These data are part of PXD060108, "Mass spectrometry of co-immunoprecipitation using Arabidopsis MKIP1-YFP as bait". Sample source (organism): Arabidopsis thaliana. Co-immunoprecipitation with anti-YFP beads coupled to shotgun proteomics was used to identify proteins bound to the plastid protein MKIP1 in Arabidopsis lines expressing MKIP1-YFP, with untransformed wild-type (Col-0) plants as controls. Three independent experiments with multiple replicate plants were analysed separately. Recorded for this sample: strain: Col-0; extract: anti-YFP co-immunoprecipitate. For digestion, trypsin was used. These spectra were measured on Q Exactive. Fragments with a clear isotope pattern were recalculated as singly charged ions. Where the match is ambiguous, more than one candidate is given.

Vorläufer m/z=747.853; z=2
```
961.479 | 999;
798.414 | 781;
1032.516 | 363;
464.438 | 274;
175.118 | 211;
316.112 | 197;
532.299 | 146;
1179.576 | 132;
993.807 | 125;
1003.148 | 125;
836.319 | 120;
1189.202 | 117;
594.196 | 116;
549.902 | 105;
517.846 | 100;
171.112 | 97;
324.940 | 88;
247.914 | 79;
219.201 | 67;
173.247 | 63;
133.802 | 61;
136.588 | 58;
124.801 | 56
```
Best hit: DAEFAYGGGQINPR
Match confidence: very likely
Elemental formula: C65H95N19O22 | Explained intensity: 60% | Bonds covered: 5 of 13
Matched peaks:
175.12  y1
798.41  y8
961.48  y9
1032.52  y10
1179.58  y11
316.11  b3